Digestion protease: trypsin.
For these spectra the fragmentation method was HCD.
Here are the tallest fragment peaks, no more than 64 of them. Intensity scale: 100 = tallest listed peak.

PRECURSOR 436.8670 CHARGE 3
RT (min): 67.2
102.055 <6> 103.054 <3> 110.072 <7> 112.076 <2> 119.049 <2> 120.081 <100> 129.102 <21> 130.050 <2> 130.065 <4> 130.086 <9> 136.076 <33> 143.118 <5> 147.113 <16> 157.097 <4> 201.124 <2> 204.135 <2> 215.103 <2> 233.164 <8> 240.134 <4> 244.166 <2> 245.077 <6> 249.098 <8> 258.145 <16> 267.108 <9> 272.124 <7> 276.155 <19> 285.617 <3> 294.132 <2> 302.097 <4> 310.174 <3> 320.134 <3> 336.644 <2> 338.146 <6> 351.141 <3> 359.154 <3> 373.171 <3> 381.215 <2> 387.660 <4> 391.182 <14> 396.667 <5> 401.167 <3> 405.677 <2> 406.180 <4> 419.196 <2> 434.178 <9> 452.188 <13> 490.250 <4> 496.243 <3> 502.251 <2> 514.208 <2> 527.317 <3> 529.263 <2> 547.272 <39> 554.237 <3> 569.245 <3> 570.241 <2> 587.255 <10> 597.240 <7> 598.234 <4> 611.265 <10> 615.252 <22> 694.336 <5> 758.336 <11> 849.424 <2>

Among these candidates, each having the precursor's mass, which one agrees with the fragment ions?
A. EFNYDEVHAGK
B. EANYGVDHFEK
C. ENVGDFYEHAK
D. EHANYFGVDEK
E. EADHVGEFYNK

D = EHANYFGVDEK.

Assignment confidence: 0.99
Marked peaks:
102.055	a(1)
110.072	H immonium
120.081	F immonium
129.102	y(1)-H2O
130.086	y(1)-NH3
136.076	Y immonium
147.113	y(1)
157.097	int GV
215.103	int VD
245.077	int DE
249.098	b(2)-H2O
258.145	y(2)-H2O
267.108	b(2)
272.124	int GVD
276.155	y(2)
320.134	b(3)-H2O
338.146	b(3)
373.171	y(3)-H2O
391.182	y(3)
401.167	b(7)-H2O²⁺
434.178	b(4)-H2O
452.188	b(4)
490.250	y(4)
529.263	y(5)-H2O
547.272	y(5)
587.255	a(5)
597.240	b(5)-H2O
615.252	b(5)
694.336	y(6)